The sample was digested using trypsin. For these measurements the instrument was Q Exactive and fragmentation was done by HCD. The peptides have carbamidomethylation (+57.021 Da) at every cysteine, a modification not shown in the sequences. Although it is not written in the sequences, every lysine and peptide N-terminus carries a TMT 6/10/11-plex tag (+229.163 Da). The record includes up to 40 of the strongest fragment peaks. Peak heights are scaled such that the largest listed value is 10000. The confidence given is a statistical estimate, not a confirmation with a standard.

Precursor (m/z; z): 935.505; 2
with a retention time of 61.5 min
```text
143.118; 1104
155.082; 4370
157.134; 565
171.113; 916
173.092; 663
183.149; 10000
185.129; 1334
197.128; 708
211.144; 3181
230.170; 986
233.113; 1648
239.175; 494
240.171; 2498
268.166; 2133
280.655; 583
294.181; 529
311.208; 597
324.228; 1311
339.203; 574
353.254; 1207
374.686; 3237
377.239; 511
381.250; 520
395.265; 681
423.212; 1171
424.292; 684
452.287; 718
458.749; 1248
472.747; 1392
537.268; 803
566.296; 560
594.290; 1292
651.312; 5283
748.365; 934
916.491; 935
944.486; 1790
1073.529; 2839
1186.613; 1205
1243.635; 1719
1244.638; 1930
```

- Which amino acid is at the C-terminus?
  D = aspartate.

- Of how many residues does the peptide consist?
  The peptide has 16 residues.

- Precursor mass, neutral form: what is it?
  Applying (m/z − 1.00728) × 2 yields 1868.995 Da.

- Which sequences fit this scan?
  #1 FGCGPPVEIGPILAVD, 99%

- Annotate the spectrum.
  230.170 = intact tag, 233.113 = y2, 268.166 = int(IGP), 294.181 = int(PPV), 324.228 = int(PIL), 377.239 = b1, 381.250 = int(IGPI), 395.265 = int(PILA), 566.296 = a3, 594.290 = b3, 651.312 = b4, 748.365 = b5, 916.491 = a7, 944.486 = b7, 1073.529 = b8, 1186.613 = b9, 1243.635 = b10, 1244.638 = b10+i

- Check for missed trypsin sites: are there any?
  None.

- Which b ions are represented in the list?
  b1, b3, b4, b5, b7, b8, b9 and b10.